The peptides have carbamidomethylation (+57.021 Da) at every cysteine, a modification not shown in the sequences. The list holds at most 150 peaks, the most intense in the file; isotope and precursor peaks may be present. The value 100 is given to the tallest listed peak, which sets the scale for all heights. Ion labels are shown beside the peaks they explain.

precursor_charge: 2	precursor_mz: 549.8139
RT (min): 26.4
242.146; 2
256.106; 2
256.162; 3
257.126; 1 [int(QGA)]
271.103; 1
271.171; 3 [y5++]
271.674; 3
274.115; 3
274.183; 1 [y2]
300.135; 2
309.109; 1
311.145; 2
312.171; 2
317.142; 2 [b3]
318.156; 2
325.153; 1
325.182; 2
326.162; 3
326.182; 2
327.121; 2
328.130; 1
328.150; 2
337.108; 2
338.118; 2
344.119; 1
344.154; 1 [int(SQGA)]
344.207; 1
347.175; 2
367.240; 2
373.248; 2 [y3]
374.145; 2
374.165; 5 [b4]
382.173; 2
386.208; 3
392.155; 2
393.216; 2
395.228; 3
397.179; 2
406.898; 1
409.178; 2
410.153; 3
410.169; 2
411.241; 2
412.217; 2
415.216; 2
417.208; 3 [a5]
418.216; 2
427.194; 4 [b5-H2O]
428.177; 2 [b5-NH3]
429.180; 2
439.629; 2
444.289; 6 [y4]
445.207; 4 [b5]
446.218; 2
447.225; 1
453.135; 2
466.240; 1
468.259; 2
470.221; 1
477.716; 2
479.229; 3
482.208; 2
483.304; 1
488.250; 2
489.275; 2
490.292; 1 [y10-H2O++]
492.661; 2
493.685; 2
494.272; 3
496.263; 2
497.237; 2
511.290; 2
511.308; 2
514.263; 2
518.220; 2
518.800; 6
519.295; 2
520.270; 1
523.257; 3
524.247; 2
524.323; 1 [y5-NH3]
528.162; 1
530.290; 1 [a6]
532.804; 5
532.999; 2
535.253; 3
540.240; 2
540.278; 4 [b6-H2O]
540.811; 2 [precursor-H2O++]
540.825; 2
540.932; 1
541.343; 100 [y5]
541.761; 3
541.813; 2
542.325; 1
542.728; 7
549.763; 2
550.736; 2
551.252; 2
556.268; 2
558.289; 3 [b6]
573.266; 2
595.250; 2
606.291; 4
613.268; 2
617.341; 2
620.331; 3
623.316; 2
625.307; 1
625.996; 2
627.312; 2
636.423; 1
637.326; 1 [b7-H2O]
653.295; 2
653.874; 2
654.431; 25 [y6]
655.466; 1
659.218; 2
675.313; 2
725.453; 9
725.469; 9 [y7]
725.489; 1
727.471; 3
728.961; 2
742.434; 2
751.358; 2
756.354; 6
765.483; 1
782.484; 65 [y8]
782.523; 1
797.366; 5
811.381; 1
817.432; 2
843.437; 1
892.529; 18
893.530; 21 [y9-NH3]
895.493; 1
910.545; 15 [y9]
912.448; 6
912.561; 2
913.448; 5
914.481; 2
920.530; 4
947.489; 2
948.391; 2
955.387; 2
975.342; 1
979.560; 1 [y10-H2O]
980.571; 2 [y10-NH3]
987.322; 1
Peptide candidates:
* TSQGALPAVVR (prob. 99%)
Mods: none
Elemental formula: C47H83N15O15
Precursor mass error: -5.5 ppm
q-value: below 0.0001
Protein: Nickel-cobalt-cadmium resistance protein NccB (CCNA_02807, A0A0H3CAR8)
Location: 282-292
Observed mass: 1097.613 Da

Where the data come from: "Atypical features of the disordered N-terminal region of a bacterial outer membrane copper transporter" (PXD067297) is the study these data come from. The sample originates from Caulobacter vibrioides NA1000. Digestion: trypsin. Instrument | timsTOF Pro.